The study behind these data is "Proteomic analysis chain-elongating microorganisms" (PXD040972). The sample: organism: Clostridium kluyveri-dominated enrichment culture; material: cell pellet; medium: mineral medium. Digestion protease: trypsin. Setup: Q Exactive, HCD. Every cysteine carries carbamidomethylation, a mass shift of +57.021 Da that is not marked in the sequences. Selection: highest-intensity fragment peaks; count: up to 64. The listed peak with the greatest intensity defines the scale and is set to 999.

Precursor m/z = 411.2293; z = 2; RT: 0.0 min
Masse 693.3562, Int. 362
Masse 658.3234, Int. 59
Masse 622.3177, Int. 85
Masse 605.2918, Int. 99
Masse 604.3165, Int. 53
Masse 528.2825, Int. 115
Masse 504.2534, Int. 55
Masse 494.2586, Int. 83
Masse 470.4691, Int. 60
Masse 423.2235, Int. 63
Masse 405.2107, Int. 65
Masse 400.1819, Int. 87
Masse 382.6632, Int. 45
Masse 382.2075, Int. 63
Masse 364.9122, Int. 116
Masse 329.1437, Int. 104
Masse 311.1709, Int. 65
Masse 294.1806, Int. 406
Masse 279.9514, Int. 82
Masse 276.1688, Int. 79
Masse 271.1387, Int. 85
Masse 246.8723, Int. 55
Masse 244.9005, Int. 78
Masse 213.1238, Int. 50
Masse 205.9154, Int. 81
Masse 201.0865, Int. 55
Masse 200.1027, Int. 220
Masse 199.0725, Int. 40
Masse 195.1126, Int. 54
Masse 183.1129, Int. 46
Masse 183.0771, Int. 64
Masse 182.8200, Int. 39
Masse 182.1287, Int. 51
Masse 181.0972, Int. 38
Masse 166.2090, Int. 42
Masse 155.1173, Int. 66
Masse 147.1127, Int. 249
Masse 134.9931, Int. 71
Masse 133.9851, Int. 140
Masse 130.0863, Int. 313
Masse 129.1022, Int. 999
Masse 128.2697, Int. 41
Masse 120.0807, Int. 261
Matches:
1) KAQAEFK: 0.99
Mods: none
Formula: C37H60N10O11
Precursor error: -0.3 ppm
Matched intensity: 77%
Bonds covered: 6 of 6
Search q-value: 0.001
Precursor neutral mass: 820.444 Da
Order not fixed by the main ion series: none
Fragment annotation:
Masse 693.3562, Int. 362 = y(6)
Masse 658.3234, Int. 59 = b(6)-NH3
Masse 622.3177, Int. 85 = y(5)
Masse 605.2918, Int. 99 = y(5)-NH3
Masse 604.3165, Int. 53 = ?
Masse 528.2825, Int. 115 = b(5)
Masse 504.2534, Int. 55 = ?
Masse 494.2586, Int. 83 = y(4)
Masse 470.4691, Int. 60 = ?
Masse 423.2235, Int. 63 = y(3)
Masse 405.2107, Int. 65 = y(3)-H2O
Masse 400.1819, Int. 87 = int AQAE
Masse 382.6632, Int. 45 = ?
Masse 382.2075, Int. 63 = b(4)-NH3
Masse 364.9122, Int. 116 = ?
Masse 329.1437, Int. 104 = int QAE
Masse 311.1709, Int. 65 = b(3)-NH3
Masse 294.1806, Int. 406 = y(2)
Masse 279.9514, Int. 82 = ?
Masse 276.1688, Int. 79 = y(2)-H2O
Masse 271.1387, Int. 85 = int AQA
Masse 246.8723, Int. 55 = ?
Masse 244.9005, Int. 78 = ?
Masse 213.1238, Int. 50 = ?
Masse 205.9154, Int. 81 = ?
Masse 201.0865, Int. 55 = int AE
Masse 200.1027, Int. 220 = int AQ
Masse 199.0725, Int. 40 = ?
Masse 195.1126, Int. 54 = ?
Masse 183.1129, Int. 46 = b(2)-NH3
Masse 183.0771, Int. 64 = int AE-H2O
Masse 182.8200, Int. 39 = ?
Masse 182.1287, Int. 51 = b(2)-H2O
Masse 181.0972, Int. 38 = ?
Masse 166.2090, Int. 42 = ?
Masse 155.1173, Int. 66 = ?
Masse 147.1127, Int. 249 = y(1)
Masse 134.9931, Int. 71 = ?
Masse 133.9851, Int. 140 = ?
Masse 130.0863, Int. 313 = y(1)-NH3
Masse 129.1022, Int. 999 = y(1)-H2O
Masse 128.2697, Int. 41 = ?
Masse 120.0807, Int. 261 = imm(F)